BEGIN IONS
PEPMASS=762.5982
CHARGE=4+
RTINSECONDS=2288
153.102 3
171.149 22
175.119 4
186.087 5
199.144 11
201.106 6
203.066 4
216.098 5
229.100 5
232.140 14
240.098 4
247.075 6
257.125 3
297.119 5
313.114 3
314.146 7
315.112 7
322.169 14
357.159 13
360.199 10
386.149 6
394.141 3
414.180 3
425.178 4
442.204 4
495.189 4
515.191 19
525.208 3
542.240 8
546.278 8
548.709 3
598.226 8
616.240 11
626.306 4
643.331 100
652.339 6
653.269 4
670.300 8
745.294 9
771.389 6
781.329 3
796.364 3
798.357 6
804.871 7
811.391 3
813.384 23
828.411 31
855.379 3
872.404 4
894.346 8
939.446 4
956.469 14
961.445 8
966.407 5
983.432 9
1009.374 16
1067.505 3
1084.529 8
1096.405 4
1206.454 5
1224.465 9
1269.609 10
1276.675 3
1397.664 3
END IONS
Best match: VVPGC[+57.0215]AETFMDSQPMQGQQQGQPWQGR
Confidence: very high
Other contenders: none
PTMs: carbamidomethylation on C5; Chemical formula: C128H195N39O42S3; Calculated monoisotopic mass: 3046.3484 Da; Mass error: +5.0 ppm; Share of listed intensity explained: 78%; Bond coverage: 14 of 26; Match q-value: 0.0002; Residues whose order the peaks leave open: P3-F9, M10-Q13, P14-M15, G17-Q18
Peak annotations:
m/z 175.12: y1
m/z 232.14: y2
m/z 360.20: y3
m/z 546.28: y4
m/z 643.33: y5
m/z 322.17: y5^2
m/z 771.39: y6
m/z 828.41: y7
m/z 956.47: y8
m/z 1084.53: y9
m/z 1269.61: y11
m/z 1397.66: y12
m/z 813.38: y14^2
m/z 199.14: b2
m/z 961.45: b9
m/z 626.31: y5-17
m/z 811.39: y7-17
m/z 939.45: y8-17
m/z 1067.51: y9-17
m/z 804.87: y14-17^2
m/z 796.36: b8-18
m/z 171.15: a2
m/z 186.09: int. QG
m/z 201.11: int. PM-28
m/z 203.07: int. DS
m/z 216.10: int. SQ
m/z 229.10: int. PM
m/z 247.08: int. MD
m/z 257.13: int. QQ
m/z 314.15: int. QGQ
m/z 315.11: int. PGC[+57.0215]
m/z 357.16: int. QPM
m/z 386.15: int. PGC[+57.0215]A
m/z 394.14: int. FMD
m/z 414.18: int. VPGC[+57.0215]
m/z 442.20: int. QGQQ
m/z 495.19: int. TFMD
m/z 515.19: int. PGC[+57.0215]AE
m/z 542.24: int. PMQGQ
m/z 616.24: int. PGC[+57.0215]AET
m/z 670.30: int. PMQGQQ

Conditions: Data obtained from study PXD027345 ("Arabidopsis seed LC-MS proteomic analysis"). The sample derives from Arabidopsis thaliana. Sample details: strain: Columbia-0; material: germinating seeds; genotype: wild type; extract: total protein, chloroform/methanol precipitation, tryptic digest. Protease used: trypsin. Fragmentation by HCD; spectra measured on Q Exactive HF.